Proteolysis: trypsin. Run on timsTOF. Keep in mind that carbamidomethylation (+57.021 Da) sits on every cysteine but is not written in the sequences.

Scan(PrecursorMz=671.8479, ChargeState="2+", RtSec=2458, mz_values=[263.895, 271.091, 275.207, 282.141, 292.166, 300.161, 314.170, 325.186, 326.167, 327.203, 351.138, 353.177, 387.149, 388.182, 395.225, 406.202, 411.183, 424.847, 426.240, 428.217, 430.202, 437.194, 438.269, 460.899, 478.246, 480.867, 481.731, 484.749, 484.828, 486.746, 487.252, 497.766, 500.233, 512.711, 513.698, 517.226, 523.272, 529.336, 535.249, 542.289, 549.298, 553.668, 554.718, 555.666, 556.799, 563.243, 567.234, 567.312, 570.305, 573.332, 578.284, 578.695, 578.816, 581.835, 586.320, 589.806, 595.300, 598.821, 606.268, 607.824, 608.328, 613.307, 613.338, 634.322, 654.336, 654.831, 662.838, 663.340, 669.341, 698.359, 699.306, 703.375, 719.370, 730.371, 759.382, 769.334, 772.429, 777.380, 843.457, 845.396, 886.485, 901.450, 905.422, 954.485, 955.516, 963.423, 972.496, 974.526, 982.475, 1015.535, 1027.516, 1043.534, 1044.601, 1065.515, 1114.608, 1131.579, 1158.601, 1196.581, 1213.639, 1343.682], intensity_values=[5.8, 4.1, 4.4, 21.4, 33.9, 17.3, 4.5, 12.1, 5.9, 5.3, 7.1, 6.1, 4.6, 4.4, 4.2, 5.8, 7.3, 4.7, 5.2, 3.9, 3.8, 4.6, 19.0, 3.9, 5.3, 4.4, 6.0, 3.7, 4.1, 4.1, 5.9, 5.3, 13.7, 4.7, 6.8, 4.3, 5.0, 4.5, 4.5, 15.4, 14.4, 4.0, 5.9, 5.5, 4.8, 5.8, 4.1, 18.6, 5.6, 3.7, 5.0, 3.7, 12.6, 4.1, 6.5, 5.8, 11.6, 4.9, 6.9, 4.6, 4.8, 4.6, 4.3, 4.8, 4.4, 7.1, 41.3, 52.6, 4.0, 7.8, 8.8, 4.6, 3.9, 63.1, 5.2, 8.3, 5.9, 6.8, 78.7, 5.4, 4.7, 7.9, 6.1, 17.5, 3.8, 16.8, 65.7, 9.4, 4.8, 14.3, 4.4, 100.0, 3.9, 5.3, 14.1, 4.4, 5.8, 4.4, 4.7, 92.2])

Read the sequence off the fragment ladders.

The precursor appears at m/z 671.8479 with charge 2+; its neutral mass is 1341.681 Da.

y ions in order from the C-terminus, measured from water plus a proton (19.018):
y2 275.207: +256.189 = tentatively K + K
y3 438.269: +163.062 = Y
y4 567.312: +129.043 = E
y5 730.371: +163.059 = Y
y6 843.457: +113.086 = L/I
y7 972.496: +129.039 = E
y8 1043.534: +71.038 = A
y10 1213.639: +170.105 = a gap (could be A + V, or G + L/I, in either order)
From: last y ion; to: whole peptide (MH+); difference: 129.05 = E

b series, reading in from the N-terminus, initial value a proton (1.007):
b(n) 500.233: +499.226 = a gap of unknown composition
b(n) 905.422: +405.189 = a gap of unknown composition
b(n) 1196.581: +291.159 = a gap (could be K + Y, in either order)
Subtracting water and the last b ion from MH+: 128.10 = K

Between the cleavages of b 1196.581 and y 275.207, by the precursor mass: 128.09 = K

Reading, N- to C-terminus: E(170.105 Da)AELYEYKK (unresolved stretches are given as masses). L stands for leucine or isoleucine, which have the same mass.

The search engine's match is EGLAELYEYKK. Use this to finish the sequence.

170.105 = GL (calculated 170.106)
Calculated mass 1341.682 Da; observed 1341.681 Da.

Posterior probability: 99%
Annotated peaks: 275.21 y2 | 282.14 b3-H2O | 292.17 YK internal | 314.17 LAE internal | 353.18 b4-H2O | 438.27 y3 | 478.25 y7-NH3^2 | 500.23 b5 | 549.30 y4-H2O | 567.31 y4 | 570.31 y9-NH3^2 | 578.82 y9^2 | 595.30 b6-H2O | 662.84 parent-H2O^2 | 663.34 parent-NH3^2 | 730.37 y5 | 843.46 y6 | 905.42 b8 | 954.49 y7-H2O | 972.50 y7 | 1043.53 y8 | 1196.58 b10 | 1213.64 y10
Probable second peptide in the scan: VQVEAIEGGALQK, charge 2, m/z 671.37; its peaks: 327.20 b3 | 573.33 y6 | 1015.54 y10 | 1114.61 y11